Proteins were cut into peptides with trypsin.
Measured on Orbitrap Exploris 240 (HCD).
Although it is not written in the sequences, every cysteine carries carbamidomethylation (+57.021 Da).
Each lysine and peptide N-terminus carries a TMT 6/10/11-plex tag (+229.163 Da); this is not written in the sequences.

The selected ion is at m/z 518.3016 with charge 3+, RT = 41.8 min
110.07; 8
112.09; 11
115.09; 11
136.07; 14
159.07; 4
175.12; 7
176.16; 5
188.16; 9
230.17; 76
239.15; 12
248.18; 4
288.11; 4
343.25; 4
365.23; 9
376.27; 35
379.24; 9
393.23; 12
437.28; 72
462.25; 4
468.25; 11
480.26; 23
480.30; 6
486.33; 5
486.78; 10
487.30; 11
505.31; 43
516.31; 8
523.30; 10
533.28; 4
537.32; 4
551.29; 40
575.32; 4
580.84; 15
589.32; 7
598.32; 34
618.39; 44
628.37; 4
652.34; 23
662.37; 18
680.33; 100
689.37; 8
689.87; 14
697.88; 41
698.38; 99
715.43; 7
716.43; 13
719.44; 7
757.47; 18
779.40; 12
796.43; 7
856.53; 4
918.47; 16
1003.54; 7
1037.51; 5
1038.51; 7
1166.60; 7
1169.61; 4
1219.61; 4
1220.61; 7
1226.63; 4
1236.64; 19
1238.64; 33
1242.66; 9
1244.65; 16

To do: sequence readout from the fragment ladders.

Converting the precursor at m/z 518.3016 (3+) to neutral mass gives 1551.883 Da.

With water plus a proton (19.018) as the starting point, the y ladder from the C-terminus reads:
y1 376.27: +357.25 = K(+229.16)
y2 505.31: +129.04 = E
y3 618.39: +113.08 = L/I
From: last y ion; to: whole peptide (MH+); difference: 934.50 = a stretch that the mass alone does not identify

For the b series, read from the N-terminus and start from a proton (1.007):
b1 393.23: +392.22 = Y with the terminal +229.16
b2 480.26: +87.03 = S
b3 551.29: +71.03 = A
b4 680.33: +129.04 = E
b5 779.40: +99.07 = V

Given the precursor mass, the b ion at 779.40 and the y ion at 618.39 break bonds that are 156.11 apart: R

The matched peptide is YSAEVRLEK, calculated mass 1551.903 Da. The ladders do not distinguish L from I.

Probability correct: 0.99
Fragment ions: 112.09: imm(R-NH3), 136.07: imm(Y), 159.07: internal-SA, 230.17: cleaved tag, 288.11: internal-SAE, 365.23: a1, 376.27: y1, 379.24: y4-NH3++, 393.23: b1, 437.28: y5++, 462.25: b2-H2O, 468.25: b6++, 480.26: b2, 487.30: y2-H2O, 505.31: y2, 523.30: a3, 533.28: b3-H2O, 537.32: y7++, 551.29: b3, 580.84: y8++, 589.32: b8++, 618.39: y3, 652.34: a4, 680.33: b4, 757.47: y4-NH3, 779.40: b5, 856.53: y5-NH3, 918.47: b6-NH3